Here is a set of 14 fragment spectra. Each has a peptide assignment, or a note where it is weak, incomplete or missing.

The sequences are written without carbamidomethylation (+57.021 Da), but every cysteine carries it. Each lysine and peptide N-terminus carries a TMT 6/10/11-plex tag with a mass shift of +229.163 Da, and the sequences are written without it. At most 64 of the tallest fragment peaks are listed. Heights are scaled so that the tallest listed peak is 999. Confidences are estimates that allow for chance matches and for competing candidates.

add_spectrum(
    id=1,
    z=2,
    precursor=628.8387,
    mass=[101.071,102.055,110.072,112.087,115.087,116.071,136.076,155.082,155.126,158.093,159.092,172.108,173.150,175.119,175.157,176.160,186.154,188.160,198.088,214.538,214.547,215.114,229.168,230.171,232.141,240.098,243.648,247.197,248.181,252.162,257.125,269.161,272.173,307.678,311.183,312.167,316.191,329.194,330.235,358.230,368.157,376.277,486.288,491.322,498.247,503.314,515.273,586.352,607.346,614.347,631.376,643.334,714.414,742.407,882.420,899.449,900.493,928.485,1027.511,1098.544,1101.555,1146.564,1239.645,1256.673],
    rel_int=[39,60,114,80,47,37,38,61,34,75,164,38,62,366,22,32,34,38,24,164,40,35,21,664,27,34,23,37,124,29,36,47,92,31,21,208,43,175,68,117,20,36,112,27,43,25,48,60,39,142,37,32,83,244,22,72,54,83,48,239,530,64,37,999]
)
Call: QQQQWPGR, probability 99%
Formula: C52[13C]4H86N17[15N]O15
Matched intensity: 62%
Order not fixed by the main ion series: none
Peaks accounted for: imm Q at 101.071, imm R-17 at 112.087, y1-17 at 158.093, imm W at 159.092, y1 at 175.119, y2-17 at 215.114, whole tag at 230.171, y2 at 232.141, y3-18 at 311.183, y3-17 at 312.167, y3 at 329.194, a1 at 330.235, b1 at 358.230, b2 at 486.288, y4-17 at 498.247, y4 at 515.273, a3 at 586.352, b3 at 614.347, y5 at 643.334, a4 at 714.414, b4 at 742.407, y7-17 at 882.420, y7 at 899.449, a5 at 900.493, b5 at 928.485, p at 1256.673

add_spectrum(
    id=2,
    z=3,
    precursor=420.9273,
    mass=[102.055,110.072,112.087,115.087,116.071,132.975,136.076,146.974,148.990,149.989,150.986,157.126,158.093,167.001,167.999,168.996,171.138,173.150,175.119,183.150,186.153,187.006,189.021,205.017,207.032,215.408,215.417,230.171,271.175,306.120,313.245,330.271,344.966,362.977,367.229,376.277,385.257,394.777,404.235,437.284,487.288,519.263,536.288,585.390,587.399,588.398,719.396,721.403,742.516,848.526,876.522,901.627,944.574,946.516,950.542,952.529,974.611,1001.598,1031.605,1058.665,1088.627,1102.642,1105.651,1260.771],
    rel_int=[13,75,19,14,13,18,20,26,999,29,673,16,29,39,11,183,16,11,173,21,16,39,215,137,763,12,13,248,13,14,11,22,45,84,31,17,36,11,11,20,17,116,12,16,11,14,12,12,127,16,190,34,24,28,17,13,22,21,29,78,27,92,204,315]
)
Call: SSDKPIR, probability 90%
Formula: C49[13C]8H99N13[15N]2O16
Matched intensity: 24%
Order not fixed by the main ion series: none
Peaks accounted for: imm R-17 at 112.087, y1-17 at 158.093, y1 at 175.119, whole tag at 230.171, y2-17 at 271.175, y3 at 385.257, b2 at 404.235, b5(2+) at 487.288, b3 at 519.263, y4 at 742.516, a4 at 848.526, b4 at 876.522, y6 at 944.574, p at 1260.771

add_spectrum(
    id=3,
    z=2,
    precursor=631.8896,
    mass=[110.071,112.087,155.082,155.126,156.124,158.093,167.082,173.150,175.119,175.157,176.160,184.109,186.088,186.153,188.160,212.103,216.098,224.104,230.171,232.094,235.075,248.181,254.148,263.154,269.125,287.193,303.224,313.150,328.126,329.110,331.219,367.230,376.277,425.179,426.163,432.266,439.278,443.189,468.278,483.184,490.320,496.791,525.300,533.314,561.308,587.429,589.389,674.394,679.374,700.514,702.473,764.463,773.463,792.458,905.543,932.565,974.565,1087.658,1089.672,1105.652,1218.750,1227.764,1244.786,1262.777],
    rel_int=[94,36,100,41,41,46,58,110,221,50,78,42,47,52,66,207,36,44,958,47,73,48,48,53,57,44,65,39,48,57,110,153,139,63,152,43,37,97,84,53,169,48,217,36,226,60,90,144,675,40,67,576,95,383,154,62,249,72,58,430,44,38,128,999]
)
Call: TTELVNK, probability 90%
Formula: C50[13C]8H101N11[15N]2O17
Matched intensity: 36%
Order not fixed by the main ion series: none
Peaks accounted for: whole tag at 230.171, a1 at 303.224, b1 at 331.219, y1 at 376.277, b2 at 432.266, y2 at 490.320, a3 at 533.314, b3 at 561.308, y3 at 589.389, b4 at 674.394, y4 at 702.473, b5 at 773.463, y6 at 932.565, p at 1262.777

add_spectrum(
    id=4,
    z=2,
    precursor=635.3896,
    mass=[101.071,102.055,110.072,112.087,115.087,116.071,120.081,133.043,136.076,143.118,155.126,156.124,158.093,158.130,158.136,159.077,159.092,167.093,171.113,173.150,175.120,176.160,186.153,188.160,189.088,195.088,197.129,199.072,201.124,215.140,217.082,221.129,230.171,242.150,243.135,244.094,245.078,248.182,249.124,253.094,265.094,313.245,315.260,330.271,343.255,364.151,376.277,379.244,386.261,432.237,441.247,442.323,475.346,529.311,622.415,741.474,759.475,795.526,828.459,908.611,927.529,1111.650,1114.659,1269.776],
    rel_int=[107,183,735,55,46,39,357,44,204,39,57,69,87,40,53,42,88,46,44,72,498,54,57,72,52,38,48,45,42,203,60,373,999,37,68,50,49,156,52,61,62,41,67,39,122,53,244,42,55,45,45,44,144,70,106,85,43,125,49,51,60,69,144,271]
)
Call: LVGLEAPSVR, probability 90%
Formula: C54[13C]4H101N14[15N]O16
Matched intensity: 35%
Order not fixed by the main ion series: G3-E5, A6-V9
Peaks accounted for: imm E at 102.055, imm R-17 at 112.087, y1-17 at 158.093, y1 at 175.120, whole tag at 230.171, a1 at 315.260, b1 at 343.255, y4-17 at 441.247, b2 at 442.323, y5 at 529.311, b5 at 741.474, y8 at 828.459, y9 at 927.529, p at 1269.776

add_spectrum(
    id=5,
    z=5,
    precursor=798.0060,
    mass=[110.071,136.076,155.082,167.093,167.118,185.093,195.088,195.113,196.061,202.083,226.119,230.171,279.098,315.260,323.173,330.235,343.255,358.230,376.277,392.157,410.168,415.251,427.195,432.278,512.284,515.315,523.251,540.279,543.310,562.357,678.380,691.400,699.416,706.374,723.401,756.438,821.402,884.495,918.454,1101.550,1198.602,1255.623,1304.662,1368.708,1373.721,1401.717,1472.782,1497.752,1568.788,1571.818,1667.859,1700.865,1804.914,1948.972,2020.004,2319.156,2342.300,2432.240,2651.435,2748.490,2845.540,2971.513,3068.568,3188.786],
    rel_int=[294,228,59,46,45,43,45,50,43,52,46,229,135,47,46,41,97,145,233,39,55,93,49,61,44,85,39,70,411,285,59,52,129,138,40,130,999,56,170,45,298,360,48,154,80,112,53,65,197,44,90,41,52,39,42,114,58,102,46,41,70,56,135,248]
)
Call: QGQYDPPPGASNILGLEASGHVAELGPGCQGHWK, probability 99%
Formula: C170[13C]8H271N47[15N]2O53S
Matched intensity: 81%
Order not fixed by the main ion series: P8-I13, G15-E17, S19-G20, G28-C29
Peaks accounted for: imm H at 110.071, imm Y at 136.076, internal-PG at 155.082, internal-GH-28 at 167.093, internal-PP-28 at 167.118, internal-GH at 195.088, internal-PP at 195.113, internal-SN at 202.083, internal-PGA at 226.119, whole tag at 230.171, internal-YD at 279.098, internal-PPGA at 323.173, a1 at 330.235, b1 at 358.230, y1 at 376.277, b2 at 415.251, internal-PGASN at 427.195, a3 at 515.315, internal-PGASNI at 540.279, b3 at 543.310, y2 at 562.357, a4 at 678.380, y3 at 699.416, b4 at 706.374, y4 at 756.438, b5 at 821.402, y5 at 884.495, b6 at 918.454, y7 at 1101.550, y8 at 1198.602, y9 at 1255.623, y10 at 1368.708, y11 at 1497.752, y12 at 1568.788, b14 at 1667.859, y14 at 1804.914, y16 at 1948.972, y17 at 2020.004, b21 at 2319.156, y21 at 2432.240, y27 at 2971.513, y28 at 3068.568

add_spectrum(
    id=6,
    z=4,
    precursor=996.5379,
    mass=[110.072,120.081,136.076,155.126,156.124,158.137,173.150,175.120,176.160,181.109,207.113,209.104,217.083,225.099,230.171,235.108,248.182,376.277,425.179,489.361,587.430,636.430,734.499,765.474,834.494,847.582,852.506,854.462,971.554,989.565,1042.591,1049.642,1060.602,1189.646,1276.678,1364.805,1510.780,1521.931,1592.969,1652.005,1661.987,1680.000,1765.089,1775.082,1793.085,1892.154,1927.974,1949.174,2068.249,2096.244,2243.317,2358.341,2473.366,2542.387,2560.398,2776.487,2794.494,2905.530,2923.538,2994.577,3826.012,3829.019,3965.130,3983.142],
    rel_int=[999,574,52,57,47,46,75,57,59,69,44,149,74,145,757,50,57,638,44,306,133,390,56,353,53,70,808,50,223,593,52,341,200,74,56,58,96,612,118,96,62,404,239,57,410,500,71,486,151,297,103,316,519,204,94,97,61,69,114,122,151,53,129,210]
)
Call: KFISDKDASIVGFFDDSFSEAHSEFLK, probability 99%
Formula: C173[13C]16H284N36[15N]4O53
Matched intensity: 93%
Order not fixed by the main ion series: S4-D5, K6-D7
Peaks accounted for: imm H at 110.072, imm F at 120.081, internal-AH-28 at 181.109, internal-SF-28 at 207.113, internal-AH at 209.104, internal-SE at 217.083, internal-HS at 225.099, whole tag at 230.171, internal-SF at 235.108, y1 at 376.277, internal-SEAH at 425.179, y2 at 489.361, b1 at 587.430, y3 at 636.430, b2 at 734.499, y4 at 765.474, y5-18 at 834.494, b3 at 847.582, y5 at 852.506, y6-18 at 971.554, y6 at 989.565, y7-18 at 1042.591, b5 at 1049.642, y7 at 1060.602, y8 at 1189.646, y9 at 1276.678, y11 at 1510.780, b7 at 1521.931, b8 at 1592.969, a9 at 1652.005, b9-18 at 1661.987, b9 at 1680.000, a10 at 1765.089, b10-18 at 1775.082, b10 at 1793.085, b11 at 1892.154, b12 at 1949.174, a13 at 2068.249, b13 at 2096.244, b14 at 2243.317, b15 at 2358.341, b16 at 2473.366, b17-18 at 2542.387, b17 at 2560.398, b19-18 at 2776.487, b19 at 2794.494, b20-18 at 2905.530, b20 at 2923.538, b21 at 2994.577, p at 3983.142

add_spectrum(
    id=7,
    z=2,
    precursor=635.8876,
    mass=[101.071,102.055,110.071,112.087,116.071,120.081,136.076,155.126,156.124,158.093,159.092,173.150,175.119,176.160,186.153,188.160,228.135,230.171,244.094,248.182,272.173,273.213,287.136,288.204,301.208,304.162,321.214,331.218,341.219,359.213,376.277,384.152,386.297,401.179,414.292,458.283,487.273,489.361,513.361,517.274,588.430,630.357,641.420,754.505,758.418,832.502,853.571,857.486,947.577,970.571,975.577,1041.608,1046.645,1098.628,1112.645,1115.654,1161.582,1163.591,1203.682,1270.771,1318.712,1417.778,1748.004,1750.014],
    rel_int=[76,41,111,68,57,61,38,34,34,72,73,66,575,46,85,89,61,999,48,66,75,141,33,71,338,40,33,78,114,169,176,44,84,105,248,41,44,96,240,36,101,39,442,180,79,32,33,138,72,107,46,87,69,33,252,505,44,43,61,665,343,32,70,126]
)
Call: AIVQLVNER, probability 99%
Formula: C53[13C]4H100N15[15N]O16
Matched intensity: 58%
Order not fixed by the main ion series: none
Peaks accounted for: imm Q at 101.071, imm E at 102.055, imm R-17 at 112.087, y1-17 at 158.093, y1 at 175.119, whole tag at 230.171, a1 at 273.213, y2-17 at 287.136, b1 at 301.208, y2 at 304.162, internal-IVQ at 341.219, a2 at 386.297, y3-17 at 401.179, b2 at 414.292, b3 at 513.361, y4 at 517.274, y5 at 630.357, b4 at 641.420, b5 at 754.505, y6 at 758.418, b6 at 853.571, y7 at 857.486, y8 at 970.571, p at 1270.771

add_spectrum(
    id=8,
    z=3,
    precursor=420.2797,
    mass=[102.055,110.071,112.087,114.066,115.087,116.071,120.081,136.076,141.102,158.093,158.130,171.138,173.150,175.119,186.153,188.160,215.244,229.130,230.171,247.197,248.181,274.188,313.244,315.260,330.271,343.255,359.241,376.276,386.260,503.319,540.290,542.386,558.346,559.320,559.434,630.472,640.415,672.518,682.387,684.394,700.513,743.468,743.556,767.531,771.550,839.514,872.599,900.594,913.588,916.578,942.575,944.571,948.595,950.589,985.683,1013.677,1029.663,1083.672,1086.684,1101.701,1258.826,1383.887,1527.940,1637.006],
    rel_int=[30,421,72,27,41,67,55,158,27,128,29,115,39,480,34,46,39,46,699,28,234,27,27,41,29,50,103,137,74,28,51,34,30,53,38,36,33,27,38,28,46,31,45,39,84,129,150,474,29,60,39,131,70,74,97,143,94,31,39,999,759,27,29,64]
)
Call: LKAEIAR, probability 80%; alternatively LKAELAR, probability 15%
The I/L forms fit the peaks equally well.
Peaks accounted for (first sequence): imm E at 102.055, imm R-17 at 112.087, y1-17 at 158.093, y1 at 175.119, y2-17 at 229.130, whole tag at 230.171, a1 at 315.260, b1 at 343.255, y3 at 359.241, internal-KAE at 558.346, y5 at 559.320, a2 at 672.518, b2 at 700.513, a3 at 743.556, b3 at 771.550, a4 at 872.599, b4 at 900.594, y6 at 916.578, a5 at 985.683, b5 at 1013.677, p at 1258.826

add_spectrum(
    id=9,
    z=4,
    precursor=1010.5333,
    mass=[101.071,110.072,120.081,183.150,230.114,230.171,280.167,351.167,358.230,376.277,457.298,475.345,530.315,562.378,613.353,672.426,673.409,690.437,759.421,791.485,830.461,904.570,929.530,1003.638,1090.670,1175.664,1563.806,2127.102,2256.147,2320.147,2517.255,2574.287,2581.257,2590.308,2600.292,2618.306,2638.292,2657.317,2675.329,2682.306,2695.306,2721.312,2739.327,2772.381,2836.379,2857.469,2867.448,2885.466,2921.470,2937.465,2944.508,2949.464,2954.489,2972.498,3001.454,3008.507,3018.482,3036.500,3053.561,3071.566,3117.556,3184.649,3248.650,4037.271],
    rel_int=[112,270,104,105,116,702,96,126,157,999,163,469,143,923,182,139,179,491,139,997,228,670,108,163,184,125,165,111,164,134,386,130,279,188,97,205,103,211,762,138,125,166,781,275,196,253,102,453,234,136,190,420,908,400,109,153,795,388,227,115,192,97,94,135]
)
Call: SEM[Oxidation]TPEELQKREEEEFNTGPLSVLTQSVK, probability 90%
Formula: C166[13C]12H291N40[15N]3O60S
Matched intensity: 73%
Order not fixed by the main ion series: S1-E15, F16-N17
Peaks accounted for: imm Q at 101.071, imm F at 120.081, internal-TQ at 230.114, whole tag at 230.171, y1 at 376.277, y2 at 475.345, y3 at 562.378, y4-18 at 672.426, y4-17 at 673.409, y4 at 690.437, y5 at 791.485, y6 at 904.570, y7 at 1003.638, y8 at 1090.670, b14-64 at 2127.102, b15-64 at 2256.147, b15 at 2320.147, b17-64 at 2517.255, b17 at 2581.257, b18-64 at 2618.306, b19-64 at 2675.329, b18 at 2682.306, b19-18 at 2721.312, b19 at 2739.327, b20-64 at 2772.381, b20 at 2836.379, b21-64 at 2885.466, a21 at 2921.470, b21 at 2949.464, b22-64 at 2972.498, a22 at 3008.507, b22-18 at 3018.482, b22 at 3036.500, b23-64 at 3071.566, b23-18 at 3117.556, b24-64 at 3184.649, b24 at 3248.650

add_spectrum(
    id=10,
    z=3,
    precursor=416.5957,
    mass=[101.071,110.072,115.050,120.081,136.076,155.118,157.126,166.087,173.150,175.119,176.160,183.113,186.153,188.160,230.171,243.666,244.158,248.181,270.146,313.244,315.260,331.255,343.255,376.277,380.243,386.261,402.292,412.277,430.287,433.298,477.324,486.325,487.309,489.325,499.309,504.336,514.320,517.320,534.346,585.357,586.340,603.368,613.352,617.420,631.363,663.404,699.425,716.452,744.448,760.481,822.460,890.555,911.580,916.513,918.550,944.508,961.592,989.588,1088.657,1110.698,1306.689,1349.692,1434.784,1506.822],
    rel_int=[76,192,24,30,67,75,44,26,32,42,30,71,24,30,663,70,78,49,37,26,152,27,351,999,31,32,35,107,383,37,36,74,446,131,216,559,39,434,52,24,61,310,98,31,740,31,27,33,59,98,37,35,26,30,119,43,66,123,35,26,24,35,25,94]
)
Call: ISSNIQK, probability 98%
Formula: C49[13C]8H100N12[15N]2O16
Matched intensity: 74%
Order not fixed by the main ion series: none
Peaks accounted for: imm Q at 101.071, whole tag at 230.171, y2-17(2+) at 244.158, a1 at 315.260, b1 at 343.255, y1 at 376.277, a2 at 402.292, b2-18 at 412.277, b2 at 430.287, y2-18 at 486.325, y2-17 at 487.309, a3 at 489.325, b3-18 at 499.309, y2 at 504.336, b3 at 517.320, a4 at 603.368, b4-18 at 613.352, y3 at 617.420, b4 at 631.363, a5 at 716.452, b5 at 744.448

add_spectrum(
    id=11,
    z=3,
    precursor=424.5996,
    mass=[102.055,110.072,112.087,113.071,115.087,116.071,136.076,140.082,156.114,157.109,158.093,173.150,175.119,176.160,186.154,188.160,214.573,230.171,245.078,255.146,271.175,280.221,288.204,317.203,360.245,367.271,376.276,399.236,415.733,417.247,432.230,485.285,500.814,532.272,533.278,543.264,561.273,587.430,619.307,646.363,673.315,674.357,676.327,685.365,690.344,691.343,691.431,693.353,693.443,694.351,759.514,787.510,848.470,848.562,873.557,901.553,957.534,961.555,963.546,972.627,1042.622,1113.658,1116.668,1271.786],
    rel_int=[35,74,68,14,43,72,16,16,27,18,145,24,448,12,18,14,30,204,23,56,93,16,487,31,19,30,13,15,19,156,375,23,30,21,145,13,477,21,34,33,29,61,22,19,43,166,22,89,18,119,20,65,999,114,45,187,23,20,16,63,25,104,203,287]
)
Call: KAENVPR, probability 98%
Formula: C50[13C]8H100N14[15N]2O15
Matched intensity: 27%
Order not fixed by the main ion series: A2-E3
Peaks accounted for: imm E at 102.055, imm R-17 at 112.087, y1-18 at 157.109, y1-17 at 158.093, y1 at 175.119, whole tag at 230.171, y2-17 at 255.146, y4 at 485.285, b5(2+) at 500.814, b1 at 587.430, y6 at 685.365, a3 at 759.514, b3 at 787.510, a4 at 873.557, b4 at 901.553, p at 1271.786

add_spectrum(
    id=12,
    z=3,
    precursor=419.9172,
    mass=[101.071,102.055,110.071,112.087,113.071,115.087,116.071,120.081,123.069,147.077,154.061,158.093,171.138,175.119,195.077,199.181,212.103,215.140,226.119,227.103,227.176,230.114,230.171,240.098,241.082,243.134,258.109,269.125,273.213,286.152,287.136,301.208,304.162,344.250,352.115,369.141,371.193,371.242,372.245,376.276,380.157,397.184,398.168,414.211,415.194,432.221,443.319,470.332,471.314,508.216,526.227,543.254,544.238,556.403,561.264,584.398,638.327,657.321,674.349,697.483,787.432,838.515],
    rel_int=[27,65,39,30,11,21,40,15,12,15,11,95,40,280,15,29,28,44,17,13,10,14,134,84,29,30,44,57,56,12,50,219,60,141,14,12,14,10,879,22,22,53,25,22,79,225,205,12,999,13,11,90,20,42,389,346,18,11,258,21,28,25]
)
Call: AAVLLEQER, probability 99%
Formula: C52[13C]4H97N14[15N]O17
Matched intensity: 89%
Order not fixed by the main ion series: none
Peaks accounted for: imm Q at 101.071, imm E at 102.055, imm R-17 at 112.087, y1-17 at 158.093, y1 at 175.119, internal-LL-28 at 199.181, internal-LE-28 at 215.140, internal-LL at 227.176, internal-EQ-28 at 230.114, whole tag at 230.171, internal-EQ-18 at 240.098, internal-LE at 243.134, internal-EQ at 258.109, a1 at 273.213, y2-18 at 286.152, y2-17 at 287.136, b1 at 301.208, y2 at 304.162, a2 at 344.250, internal-LEQ at 371.193, b2 at 372.245, y3-18 at 414.211, y3-17 at 415.194, y3 at 432.221, a3 at 443.319, b3 at 471.314, y4-18 at 543.254, y4-17 at 544.238, a4 at 556.403, y4 at 561.264, b4 at 584.398, y5-17 at 657.321, y5 at 674.349, b5 at 697.483, y6 at 787.432

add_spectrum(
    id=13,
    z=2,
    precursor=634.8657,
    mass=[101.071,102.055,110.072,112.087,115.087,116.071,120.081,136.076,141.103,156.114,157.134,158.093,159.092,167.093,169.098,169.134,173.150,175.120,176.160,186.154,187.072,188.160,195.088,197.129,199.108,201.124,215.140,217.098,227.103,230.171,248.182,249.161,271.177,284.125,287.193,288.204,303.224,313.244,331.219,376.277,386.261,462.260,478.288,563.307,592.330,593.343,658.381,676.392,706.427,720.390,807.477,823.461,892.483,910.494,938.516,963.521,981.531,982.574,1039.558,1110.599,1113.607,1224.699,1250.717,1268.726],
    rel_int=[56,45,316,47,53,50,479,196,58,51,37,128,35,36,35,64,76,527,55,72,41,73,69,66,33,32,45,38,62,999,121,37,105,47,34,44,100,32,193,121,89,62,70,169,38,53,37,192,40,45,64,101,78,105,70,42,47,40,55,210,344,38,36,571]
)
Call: TMTLFSALR, probability 99%
Formula: C54[13C]4H98N13[15N]O15S
Matched intensity: 58%
Order not fixed by the main ion series: none
Peaks accounted for: imm R-17 at 112.087, imm F at 120.081, y1-17 at 158.093, y1 at 175.120, whole tag at 230.171, y2-17 at 271.177, y2 at 288.204, a1 at 303.224, b1 at 331.219, b2 at 462.260, b3 at 563.307, y5 at 593.343, b4-18 at 658.381, b4 at 676.392, y6 at 706.427, y7 at 807.477, b5 at 823.461, b6-18 at 892.483, b6 at 910.494, y8 at 938.516, b7-18 at 963.521, b7 at 981.531, p at 1268.726

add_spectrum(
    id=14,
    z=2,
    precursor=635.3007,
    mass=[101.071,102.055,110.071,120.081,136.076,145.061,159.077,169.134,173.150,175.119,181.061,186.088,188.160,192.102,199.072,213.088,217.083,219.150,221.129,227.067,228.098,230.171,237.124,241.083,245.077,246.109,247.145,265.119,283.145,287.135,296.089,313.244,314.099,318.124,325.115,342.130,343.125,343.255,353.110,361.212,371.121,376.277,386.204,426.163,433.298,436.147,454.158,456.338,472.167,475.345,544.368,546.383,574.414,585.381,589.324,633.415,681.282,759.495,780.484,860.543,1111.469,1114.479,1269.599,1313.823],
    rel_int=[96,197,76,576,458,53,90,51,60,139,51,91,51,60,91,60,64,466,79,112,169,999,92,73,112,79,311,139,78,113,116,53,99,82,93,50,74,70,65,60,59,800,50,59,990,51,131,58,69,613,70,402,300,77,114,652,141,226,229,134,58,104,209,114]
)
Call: MIDMGSACR, probability 90%
Formula: C47[13C]4H89N14[15N]O16S3
Matched intensity: 15%
Order not fixed by the main ion series: I2-D3, M4-C8
Peaks accounted for: y1 at 175.119, whole tag at 230.171, y2-17 at 318.124, b1 at 361.212, b3 at 589.324, y6 at 681.282, p at 1269.599

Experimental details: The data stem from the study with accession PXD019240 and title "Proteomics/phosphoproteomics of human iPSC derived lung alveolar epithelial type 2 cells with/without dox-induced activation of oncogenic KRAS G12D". The sample comes from Homo sapiens. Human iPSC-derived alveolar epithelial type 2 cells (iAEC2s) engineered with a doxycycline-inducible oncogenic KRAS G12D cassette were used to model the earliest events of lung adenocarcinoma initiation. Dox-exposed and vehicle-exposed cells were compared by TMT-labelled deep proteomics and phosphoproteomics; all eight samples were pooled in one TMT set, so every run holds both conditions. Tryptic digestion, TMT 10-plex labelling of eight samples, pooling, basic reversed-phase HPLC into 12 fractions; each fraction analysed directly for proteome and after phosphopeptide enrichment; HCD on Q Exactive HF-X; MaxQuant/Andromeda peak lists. Proteolysis was carried out with trypsin. The instrument was Q Exactive HF-X. Fragments with a clear isotope pattern were recalculated as singly charged ions.